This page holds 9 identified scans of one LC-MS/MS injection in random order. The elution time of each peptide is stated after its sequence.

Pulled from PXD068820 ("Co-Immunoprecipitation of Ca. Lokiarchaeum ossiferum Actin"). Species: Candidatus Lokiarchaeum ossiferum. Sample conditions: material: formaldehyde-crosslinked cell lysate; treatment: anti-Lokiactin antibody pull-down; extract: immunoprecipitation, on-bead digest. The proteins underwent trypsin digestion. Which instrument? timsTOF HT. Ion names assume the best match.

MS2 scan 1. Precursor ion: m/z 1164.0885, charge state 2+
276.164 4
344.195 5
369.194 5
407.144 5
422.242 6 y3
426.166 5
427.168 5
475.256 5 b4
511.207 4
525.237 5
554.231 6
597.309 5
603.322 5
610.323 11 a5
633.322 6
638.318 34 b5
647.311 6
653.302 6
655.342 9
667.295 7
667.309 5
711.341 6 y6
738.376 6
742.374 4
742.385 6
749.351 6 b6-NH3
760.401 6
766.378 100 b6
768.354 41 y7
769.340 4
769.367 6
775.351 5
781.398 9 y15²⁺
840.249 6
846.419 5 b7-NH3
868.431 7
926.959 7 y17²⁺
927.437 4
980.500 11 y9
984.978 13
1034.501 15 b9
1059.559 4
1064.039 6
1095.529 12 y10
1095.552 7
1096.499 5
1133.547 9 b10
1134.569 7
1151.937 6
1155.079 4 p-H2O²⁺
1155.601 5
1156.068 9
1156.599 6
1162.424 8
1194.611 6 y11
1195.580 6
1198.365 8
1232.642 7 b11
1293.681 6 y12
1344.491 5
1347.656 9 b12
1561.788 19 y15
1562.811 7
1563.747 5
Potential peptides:
  FLVDYQPGNVVDIVGDSSFQK (99%)
Recorded at 59.0 min

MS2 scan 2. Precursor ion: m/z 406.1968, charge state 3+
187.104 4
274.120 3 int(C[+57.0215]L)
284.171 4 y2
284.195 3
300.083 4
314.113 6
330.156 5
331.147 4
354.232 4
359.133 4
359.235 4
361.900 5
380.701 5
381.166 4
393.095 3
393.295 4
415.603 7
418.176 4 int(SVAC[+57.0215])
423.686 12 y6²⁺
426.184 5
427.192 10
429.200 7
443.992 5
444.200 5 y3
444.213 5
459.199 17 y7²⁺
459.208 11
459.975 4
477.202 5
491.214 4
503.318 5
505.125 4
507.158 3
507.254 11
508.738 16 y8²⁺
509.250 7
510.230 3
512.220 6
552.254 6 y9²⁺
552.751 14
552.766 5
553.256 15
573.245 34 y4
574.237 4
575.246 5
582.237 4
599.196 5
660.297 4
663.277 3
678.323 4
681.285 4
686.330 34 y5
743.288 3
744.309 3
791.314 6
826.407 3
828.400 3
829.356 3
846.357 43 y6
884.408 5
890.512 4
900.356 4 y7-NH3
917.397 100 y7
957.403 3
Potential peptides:
  ISVAC[+57.0215]LEC[+57.0215]HK (99%)
Recorded at 29.6 min

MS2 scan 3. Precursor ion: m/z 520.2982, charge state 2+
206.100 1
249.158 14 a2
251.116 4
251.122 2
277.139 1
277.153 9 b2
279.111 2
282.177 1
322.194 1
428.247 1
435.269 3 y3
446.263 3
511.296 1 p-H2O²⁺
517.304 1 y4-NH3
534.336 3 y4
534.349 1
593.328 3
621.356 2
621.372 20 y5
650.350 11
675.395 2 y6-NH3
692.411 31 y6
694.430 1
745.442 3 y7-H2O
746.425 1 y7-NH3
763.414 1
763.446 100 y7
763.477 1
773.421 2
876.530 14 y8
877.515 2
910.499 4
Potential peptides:
  YLAASVLFR (99%)
Recorded at 49.0 min

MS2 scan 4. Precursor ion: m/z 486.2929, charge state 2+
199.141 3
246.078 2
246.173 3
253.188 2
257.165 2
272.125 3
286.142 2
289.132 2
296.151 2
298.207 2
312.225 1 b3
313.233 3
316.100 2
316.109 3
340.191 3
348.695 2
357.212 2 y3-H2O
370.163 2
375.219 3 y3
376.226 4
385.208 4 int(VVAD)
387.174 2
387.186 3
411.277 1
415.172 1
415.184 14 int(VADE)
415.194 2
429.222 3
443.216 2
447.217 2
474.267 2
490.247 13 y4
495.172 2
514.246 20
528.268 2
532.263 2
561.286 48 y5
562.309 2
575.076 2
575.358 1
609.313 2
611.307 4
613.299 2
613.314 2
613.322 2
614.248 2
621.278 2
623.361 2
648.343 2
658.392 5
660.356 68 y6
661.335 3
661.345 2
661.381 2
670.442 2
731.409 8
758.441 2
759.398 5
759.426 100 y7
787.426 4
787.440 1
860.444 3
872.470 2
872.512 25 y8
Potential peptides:
  VLVVADEVK (99%)
Recorded at 33.3 min

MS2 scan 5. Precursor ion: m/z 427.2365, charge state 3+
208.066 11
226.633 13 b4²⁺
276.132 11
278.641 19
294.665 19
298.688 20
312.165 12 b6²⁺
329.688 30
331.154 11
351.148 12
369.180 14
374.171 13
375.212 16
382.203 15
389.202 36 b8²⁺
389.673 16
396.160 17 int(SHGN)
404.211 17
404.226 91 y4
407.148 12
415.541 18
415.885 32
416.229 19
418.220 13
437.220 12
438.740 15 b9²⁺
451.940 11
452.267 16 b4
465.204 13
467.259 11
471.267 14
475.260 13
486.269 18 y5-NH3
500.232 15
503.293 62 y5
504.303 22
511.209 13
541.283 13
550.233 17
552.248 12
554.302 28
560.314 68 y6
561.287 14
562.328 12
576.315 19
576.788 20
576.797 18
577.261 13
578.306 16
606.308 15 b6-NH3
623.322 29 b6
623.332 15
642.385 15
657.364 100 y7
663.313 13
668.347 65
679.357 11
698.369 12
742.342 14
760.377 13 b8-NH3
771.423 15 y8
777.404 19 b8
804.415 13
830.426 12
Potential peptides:
  KVSHGNPGVGATR (99%)
Recorded at 11.5 min

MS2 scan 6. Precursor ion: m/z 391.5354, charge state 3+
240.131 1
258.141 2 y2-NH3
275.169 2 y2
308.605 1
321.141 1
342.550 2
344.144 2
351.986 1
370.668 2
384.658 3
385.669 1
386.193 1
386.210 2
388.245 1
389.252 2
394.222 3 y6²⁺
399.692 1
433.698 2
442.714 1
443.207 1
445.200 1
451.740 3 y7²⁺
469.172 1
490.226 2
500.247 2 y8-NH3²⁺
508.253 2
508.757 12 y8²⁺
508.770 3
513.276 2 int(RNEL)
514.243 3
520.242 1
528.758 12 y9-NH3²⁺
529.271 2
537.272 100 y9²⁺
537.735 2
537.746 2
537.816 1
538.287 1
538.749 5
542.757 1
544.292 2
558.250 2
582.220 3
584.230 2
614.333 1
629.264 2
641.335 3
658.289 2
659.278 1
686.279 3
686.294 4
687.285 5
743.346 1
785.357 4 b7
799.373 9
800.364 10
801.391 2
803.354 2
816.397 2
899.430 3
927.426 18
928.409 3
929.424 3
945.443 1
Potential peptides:
  VGNDRNELQK (98%)
Recorded at 12.9 min

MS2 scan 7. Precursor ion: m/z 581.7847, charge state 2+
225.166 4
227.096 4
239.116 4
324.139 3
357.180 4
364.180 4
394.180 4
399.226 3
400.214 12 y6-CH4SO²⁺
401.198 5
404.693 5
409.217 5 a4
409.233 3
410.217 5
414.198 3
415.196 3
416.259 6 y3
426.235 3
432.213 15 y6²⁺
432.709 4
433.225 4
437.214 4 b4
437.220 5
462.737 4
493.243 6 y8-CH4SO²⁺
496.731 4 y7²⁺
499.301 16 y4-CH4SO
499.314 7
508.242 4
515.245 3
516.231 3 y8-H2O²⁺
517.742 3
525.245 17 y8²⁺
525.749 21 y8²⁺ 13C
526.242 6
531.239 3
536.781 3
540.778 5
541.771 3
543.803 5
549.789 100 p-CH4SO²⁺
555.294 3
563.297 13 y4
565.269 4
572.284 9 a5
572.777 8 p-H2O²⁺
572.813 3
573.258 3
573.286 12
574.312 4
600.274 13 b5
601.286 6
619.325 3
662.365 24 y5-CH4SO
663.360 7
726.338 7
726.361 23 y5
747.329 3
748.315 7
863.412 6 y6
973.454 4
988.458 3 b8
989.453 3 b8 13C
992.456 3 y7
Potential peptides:
  LGEHYM[+15.9949]LQR (99%)
Recorded at 23.7 min

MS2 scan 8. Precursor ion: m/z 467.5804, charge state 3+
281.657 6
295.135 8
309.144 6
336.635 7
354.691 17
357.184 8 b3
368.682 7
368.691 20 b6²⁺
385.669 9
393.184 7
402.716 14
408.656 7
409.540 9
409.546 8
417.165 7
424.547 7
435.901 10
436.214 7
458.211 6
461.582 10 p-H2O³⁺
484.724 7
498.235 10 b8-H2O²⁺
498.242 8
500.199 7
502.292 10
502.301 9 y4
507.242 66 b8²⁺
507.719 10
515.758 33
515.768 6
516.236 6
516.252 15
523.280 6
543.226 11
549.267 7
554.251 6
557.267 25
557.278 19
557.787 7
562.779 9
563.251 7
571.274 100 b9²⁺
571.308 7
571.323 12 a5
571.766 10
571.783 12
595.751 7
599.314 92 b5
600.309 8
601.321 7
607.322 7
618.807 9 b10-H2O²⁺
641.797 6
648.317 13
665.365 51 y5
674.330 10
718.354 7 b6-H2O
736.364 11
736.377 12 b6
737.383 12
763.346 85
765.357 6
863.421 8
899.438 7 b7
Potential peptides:
  ERAIEHYNQIK (99%)
Recorded at 19.7 min

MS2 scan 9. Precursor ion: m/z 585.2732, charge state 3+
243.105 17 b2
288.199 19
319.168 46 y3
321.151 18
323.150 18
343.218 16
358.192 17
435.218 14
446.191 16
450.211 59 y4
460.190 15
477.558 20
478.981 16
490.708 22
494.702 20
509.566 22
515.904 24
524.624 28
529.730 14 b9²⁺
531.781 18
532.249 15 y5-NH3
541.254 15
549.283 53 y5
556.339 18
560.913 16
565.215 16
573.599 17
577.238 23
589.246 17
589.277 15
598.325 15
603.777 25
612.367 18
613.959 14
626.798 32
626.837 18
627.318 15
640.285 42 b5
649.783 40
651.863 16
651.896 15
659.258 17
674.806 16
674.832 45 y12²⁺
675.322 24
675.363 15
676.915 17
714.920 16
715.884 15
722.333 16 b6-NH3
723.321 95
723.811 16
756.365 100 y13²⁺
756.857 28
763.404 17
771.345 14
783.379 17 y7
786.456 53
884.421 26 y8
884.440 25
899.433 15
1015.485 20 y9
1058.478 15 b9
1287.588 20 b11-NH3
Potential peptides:
  NQYPHVMTSFVMGSR (99%)
Recorded at 43.4 min